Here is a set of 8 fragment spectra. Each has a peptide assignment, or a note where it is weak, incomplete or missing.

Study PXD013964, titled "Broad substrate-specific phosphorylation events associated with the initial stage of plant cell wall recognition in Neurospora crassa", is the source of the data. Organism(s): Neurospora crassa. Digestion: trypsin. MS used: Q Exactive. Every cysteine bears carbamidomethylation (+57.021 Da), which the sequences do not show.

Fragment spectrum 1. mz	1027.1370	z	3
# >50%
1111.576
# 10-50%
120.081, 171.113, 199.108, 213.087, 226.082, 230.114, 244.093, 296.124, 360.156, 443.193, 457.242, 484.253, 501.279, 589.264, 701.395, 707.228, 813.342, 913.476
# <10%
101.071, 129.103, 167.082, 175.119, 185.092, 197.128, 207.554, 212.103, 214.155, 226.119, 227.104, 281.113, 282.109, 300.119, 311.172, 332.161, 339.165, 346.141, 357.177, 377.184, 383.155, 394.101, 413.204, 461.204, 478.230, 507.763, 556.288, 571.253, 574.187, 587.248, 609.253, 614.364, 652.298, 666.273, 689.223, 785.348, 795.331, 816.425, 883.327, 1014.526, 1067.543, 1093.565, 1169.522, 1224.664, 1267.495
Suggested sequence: ENIPES(+79.97)PTDGFPDFTQLPTPDSLPQTR
Confidence: 0.85
Other possibilities: ENIPESPT(+79.97)DGFPDFTQLPTPDSLPQTR (0.05)
Molecular formula: C132H200N33O50P
Explained peaks, assuming the first:
  101.07 immonium Q
  120.08 immonium F
  171.11 int(PT-CO)
  175.12 y1
  185.09 int(PD-CO)
  199.11 int(PT)
  212.10 int(TQ-H2O)
  213.09 int(PD)
  226.08 b2-H2O
  226.12 int(PQ)
  227.10 int(PE)
  230.11 int(TQ)
  244.09 b2
  282.11 int(PDS-H2O)
  300.12 int(PDS)
  339.17 b3-H2O
  357.18 b3
  360.16 int(FPD)
  377.18 int(FTQ)
  394.10 int(PES(+79.97))
  413.20 int(PDSL)
  457.24 y8++
  461.20 int(PDFT)
  484.25 y4-NH3
  501.28 y4
  507.76 y9++
  556.29 y10++
  589.26 int(PDFTQ)
  614.36 y5
  652.30 b6-H3PO4
  701.40 y6
  707.23 int(PES(+79.97)PTD)
  816.43 y7
  913.48 y8
  1014.53 y9
  1093.57 y10-H2O
  1111.58 y10
  1169.52 b11-H3PO4
  1224.66 y11
  1267.50 b11

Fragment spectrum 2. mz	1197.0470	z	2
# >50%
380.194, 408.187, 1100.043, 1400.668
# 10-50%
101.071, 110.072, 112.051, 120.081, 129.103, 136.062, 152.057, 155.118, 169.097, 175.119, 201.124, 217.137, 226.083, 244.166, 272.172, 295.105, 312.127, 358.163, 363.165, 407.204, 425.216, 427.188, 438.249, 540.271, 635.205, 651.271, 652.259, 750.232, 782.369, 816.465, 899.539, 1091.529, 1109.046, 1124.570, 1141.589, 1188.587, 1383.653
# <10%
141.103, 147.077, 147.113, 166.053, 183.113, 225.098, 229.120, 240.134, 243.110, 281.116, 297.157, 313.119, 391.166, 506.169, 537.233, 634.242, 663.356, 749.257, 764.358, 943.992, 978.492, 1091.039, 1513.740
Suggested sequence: QNS(+79.97)IEDLIPDNEELREGTIQ
Confidence: 0.90
Molecular formula: C96H158N27O42P
Explained peaks:
  101.07 a1
  147.08 y1
  225.10 b2-H2O
  226.08 b2-NH3
  243.11 b2
  312.13 b3-H3PO4
  358.16 int(IED)
  425.22 b4-H3PO4
  506.17 b4-NH3
  635.21 b5-NH3
  749.26 b6-H2O
  750.23 b6-NH3
  782.37 b7-H3PO4
  816.47 y7
  1188.59 y10
  1383.65 y12-NH3
  1400.67 y12
  1513.74 y13

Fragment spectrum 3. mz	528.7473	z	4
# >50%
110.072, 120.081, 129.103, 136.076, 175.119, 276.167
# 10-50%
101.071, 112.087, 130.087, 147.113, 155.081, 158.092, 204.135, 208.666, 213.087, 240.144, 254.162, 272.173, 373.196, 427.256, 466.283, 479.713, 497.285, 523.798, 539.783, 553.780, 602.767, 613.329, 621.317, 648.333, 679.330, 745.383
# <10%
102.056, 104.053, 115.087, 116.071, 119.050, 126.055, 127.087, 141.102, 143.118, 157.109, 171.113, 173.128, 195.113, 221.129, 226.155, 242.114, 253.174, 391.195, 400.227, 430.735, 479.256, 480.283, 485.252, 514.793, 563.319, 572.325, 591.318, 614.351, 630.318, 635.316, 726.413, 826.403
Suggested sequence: RPNSRPTS(+79.97)PMYPGSLDTR
Confidence: 0.70
Other possibilities: RPNS(+79.97)RPTSPMYPGSLDTR (0.10); RPNSRPT(+79.97)SPMYPGSLDTR (0.10)
Explained peaks, assuming the first:
  104.05 immonium M
  112.09 immonium R-NH3
  136.08 immonium Y
  157.11 y1-H2O
  158.09 y1-NH3
  175.12 y1
  242.11 int(PGS)
  254.16 b2
  276.17 y2
  373.20 y7++
  391.20 y3
  479.71 b8-H2O++
  553.78 b10-H3PO4++
  591.32 y5
  602.77 b10++
  630.32 y6-H2O
  635.32 b11-H3PO4++
  648.33 y6
  745.38 y7

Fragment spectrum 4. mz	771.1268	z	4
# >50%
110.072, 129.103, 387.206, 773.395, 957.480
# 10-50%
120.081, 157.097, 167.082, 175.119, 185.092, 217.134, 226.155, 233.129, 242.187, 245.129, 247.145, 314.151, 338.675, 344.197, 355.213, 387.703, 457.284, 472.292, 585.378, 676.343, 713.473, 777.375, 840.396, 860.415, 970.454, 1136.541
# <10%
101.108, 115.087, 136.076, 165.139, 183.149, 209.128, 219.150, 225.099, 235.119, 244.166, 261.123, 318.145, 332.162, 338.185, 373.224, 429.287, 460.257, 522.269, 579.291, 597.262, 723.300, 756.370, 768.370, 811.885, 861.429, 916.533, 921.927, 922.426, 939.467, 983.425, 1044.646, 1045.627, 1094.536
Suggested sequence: KPFVLKPSFPYGS(+79.97)PSSTSHPSPPGPSYR
Confidence: 0.85
Other possibilities: KPFVLKPSFPYGSPS(+79.97)STSHPSPPGPSYR (0.05)
Molecular formula: C140H206N35O42P
Explained peaks, assuming the first:
  101.11 a1
  110.07 immonium H
  120.08 immonium F
  136.08 immonium Y
  157.10 int(PS-CO)
  167.08 int(PS-H2O)
  175.12 y1
  185.09 int(PS)
  209.13 b2-NH3
  217.13 int(PF-CO)
  219.15 int(FV-CO)
  225.10 int(SH)
  226.16 b2
  233.13 int(PY-CO)
  235.12 int(HP)
  242.19 int(LK)
  245.13 int(PF)
  247.15 int(FV)
  261.12 int(PY)
  314.15 int(PSF-H2O)
  318.15 int(PYG)
  332.16 int(PSF)
  338.19 y2
  338.68 y6++
  344.20 int(PFV)
  355.21 b3-H2O
  373.22 b3
  387.21 y7++
  457.28 int(PFVL)
  460.26 int(KPSF)
  472.29 b4
  522.27 y4
  579.29 y5
  585.38 b5
  597.26 int(PSSTSH)
  676.34 y6
  713.47 b6
  756.37 y7-NH3
  768.37 y15-H2O++
  773.40 y7
  777.38 y15++
  811.89 y16-H3PO4++
  840.40 y17-H3PO4++
  921.93 y18-H3PO4++
  922.43 y18-H3PO4++ iso1
  939.47 y9-H2O
  957.48 y9
  970.45 y19-H3PO4++
  1094.54 y10

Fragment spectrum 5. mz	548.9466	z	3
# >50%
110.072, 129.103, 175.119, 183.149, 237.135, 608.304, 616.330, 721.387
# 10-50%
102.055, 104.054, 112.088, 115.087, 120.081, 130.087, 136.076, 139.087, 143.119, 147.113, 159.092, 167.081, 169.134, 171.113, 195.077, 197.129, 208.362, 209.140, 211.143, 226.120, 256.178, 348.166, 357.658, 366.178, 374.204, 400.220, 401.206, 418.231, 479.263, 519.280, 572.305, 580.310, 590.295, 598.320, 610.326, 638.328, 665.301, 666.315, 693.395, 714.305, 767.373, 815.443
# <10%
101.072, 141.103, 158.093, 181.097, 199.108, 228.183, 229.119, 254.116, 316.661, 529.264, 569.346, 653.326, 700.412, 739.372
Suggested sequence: HVEIEIPIPTS(+79.97)TTK
Confidence: 0.35
Other possibilities: HVEIEIPIPTST(+79.97)TK (0.35); HVEIEIPIPTSTT(+79.97)K (0.30)
Explained peaks, assuming the first:
  102.06 immonium E
  110.07 immonium H
  129.10 y1-H2O
  130.09 y1-NH3
  147.11 y1
  171.11 int(PT-CO)
  181.10 int(PT-H2O)
  183.15 int(IP-CO)
  199.11 int(PT)
  209.14 a2
  211.14 int(IP)
  229.12 int(VE)
  237.14 b2
  348.17 b3-H2O
  357.66 y6++
  366.18 b3
  418.23 y4-H3PO4
  479.26 b4
  519.28 y5-H3PO4
  580.31 a5
  590.30 b5-H2O
  608.30 b5
  616.33 y6-H3PO4
  693.40 a6
  714.31 y6
  721.39 b6

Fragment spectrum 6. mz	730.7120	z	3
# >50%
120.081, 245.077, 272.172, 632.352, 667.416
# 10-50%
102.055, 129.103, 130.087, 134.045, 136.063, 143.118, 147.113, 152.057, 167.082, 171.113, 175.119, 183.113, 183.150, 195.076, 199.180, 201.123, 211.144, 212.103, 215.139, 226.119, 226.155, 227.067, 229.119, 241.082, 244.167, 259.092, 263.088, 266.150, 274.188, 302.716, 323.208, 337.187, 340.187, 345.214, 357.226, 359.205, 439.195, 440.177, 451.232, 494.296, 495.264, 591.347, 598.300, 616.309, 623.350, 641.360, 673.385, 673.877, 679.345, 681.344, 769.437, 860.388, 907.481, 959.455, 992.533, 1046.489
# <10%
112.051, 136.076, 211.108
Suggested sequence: SS(+79.97)PPPSVIPPAANVEPPKPTK
Confidence: 0.25
Other possibilities: S(+79.97)SPPPSVIPPAANVEPPKPTK (0.20); SSPPPS(+79.97)VIPPAANVEPPKPTK (0.15)
Explained peaks, assuming the first:
  102.06 immonium E
  129.10 y1-H2O
  130.09 y1-NH3
  147.11 y1
  345.21 y3
  667.42 y6
  673.39 y13++
  992.53 y9-NH3

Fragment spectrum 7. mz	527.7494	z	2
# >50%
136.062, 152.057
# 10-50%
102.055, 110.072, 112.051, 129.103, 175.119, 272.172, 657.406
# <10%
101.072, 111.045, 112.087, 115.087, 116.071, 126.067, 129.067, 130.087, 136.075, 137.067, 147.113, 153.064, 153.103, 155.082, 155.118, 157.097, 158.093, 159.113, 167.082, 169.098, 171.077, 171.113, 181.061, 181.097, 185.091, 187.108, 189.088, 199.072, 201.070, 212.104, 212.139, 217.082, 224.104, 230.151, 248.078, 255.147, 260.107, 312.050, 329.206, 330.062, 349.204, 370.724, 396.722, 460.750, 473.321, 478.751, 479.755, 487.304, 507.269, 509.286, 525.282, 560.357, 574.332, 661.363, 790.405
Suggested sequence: EST(+79.97)PSGIKR
Confidence: 0.95
Molecular formula: C40H72N13O18P
Explained peaks:
  102.06 a1
  112.09 immonium R-NH3
  158.09 y1-NH3
  175.12 y1
  189.09 a2
  199.07 b2-H2O
  217.08 b2
  329.21 y6++
  370.72 y7-H3PO4++
  473.32 y4
  560.36 y5
  657.41 y6

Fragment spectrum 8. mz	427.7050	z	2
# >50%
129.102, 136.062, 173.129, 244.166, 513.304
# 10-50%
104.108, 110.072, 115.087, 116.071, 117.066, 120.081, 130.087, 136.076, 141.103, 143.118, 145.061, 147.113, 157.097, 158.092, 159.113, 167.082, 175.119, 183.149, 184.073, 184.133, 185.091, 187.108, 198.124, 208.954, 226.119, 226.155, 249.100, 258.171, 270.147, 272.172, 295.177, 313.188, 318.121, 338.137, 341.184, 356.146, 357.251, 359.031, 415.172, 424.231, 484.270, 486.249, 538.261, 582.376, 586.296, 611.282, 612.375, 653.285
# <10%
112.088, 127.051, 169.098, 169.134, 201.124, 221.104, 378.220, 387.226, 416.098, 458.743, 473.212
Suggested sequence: GSVSLS(+79.97)PK
Confidence: 0.98
Molecular formula: C33H60N9O15P
Explained peaks:
  117.07 a2
  127.05 b2-H2O
  129.10 y1-H2O
  130.09 y1-NH3
  145.06 b2
  147.11 y1
  226.12 b3-H2O
  226.16 y2-H2O
  244.17 y2
  313.19 y3-H3PO4
  387.23 int(SVSL)
  513.30 y5-H3PO4
  611.28 y5
  612.38 y6-H3PO4